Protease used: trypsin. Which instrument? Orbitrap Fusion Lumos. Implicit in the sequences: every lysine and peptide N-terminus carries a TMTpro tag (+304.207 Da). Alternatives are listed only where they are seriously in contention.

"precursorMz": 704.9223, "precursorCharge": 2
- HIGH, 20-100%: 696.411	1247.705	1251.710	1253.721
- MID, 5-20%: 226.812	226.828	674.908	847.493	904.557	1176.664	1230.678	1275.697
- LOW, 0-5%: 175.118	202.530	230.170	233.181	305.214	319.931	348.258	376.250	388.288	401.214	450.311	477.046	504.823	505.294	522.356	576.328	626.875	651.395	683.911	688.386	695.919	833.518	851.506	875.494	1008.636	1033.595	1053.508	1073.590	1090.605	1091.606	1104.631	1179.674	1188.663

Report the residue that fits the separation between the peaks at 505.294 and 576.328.
The difference is 71.034, which corresponds to alanine (A), residue mass 71.037.

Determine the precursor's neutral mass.
1407.830 Da = 2 × (m/z − 1.00728).

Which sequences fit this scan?
AEAKPER, probability 99%

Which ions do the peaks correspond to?
y1 175.118 | y3 401.214 | y4 833.518 | y5 904.557 | y6 1033.595 | b1 376.250 | b2 505.294 | b3 576.328 | b4 1008.636 | b4++ 504.823 | a1 348.258 | precursor-H2O++ 695.919 | precursor-NH3++ 696.411 | whole tag 305.214

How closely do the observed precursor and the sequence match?
The computed m/z is 704.9238; the error is therefore -2.2 ppm.

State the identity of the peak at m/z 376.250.
The peak at m/z 376.250 is b1: the first residue (A), charge 1+.

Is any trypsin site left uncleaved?
No missed cleavages.